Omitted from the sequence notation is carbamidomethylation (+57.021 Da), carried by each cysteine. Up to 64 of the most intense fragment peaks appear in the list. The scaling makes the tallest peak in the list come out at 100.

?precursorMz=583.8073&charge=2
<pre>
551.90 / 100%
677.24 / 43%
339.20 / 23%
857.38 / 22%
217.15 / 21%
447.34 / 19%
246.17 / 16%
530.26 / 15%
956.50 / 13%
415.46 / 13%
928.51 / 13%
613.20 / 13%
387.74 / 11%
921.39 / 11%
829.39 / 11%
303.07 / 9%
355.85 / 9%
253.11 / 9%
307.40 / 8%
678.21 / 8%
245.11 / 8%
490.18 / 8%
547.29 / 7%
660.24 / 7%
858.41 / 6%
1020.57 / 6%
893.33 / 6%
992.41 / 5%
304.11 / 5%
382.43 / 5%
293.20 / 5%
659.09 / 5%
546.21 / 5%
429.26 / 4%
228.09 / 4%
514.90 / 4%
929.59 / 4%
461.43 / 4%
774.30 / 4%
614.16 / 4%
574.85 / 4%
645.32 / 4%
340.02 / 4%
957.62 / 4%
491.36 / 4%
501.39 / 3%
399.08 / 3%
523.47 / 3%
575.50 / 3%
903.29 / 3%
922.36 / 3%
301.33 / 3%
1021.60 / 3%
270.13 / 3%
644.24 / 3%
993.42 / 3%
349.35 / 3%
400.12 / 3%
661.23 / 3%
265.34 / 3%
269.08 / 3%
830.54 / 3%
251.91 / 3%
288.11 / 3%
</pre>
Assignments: {"246.17": "y2", "490.18": "y4", "270.13": "b2", "530.26": "b4", "677.24": "b5", "339.20": "b5++", "774.30": "b6", "387.74": "b6++", "921.39": "b7", "1020.57": "b8", "228.09": "y2-H2O", "253.11": "b2-NH3", "660.24": "b5-NH3", "903.29": "b7-H2O", "661.23": "b5-NH3 isotope", "678.21": "b5 isotope", "922.36": "b7 isotope", "1021.60": "b8 isotope"}
Possible identities: {"LREMM[+15.9949]PFVK": "50%", "LREM[+15.9949]MPFVK": "45%"}
The peaks do not settle the modification site.
Protein: Ketol-acid reductoisomerase (NADP(+)) (ilvC, P37253) | Position in protein: 320-328 | Species: Bacillus subtilis | Neutral mass: 1165.600 Da

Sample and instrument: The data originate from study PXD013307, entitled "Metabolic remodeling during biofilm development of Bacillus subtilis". organism=Bacillus subtilis subsp. subtilis NCIB 3610 = ATCC 6051 = DSM 10. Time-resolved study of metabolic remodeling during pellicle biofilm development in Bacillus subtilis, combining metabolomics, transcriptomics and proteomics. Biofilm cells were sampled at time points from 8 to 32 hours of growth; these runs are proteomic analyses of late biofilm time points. Experimental condition: strain: NCIB 3610; material: pellicle biofilm cells; time: 32 h. Proteolytic enzyme: trypsin. Fragmented by HCD. Expect fragment mass errors of up to 0.5 m/z.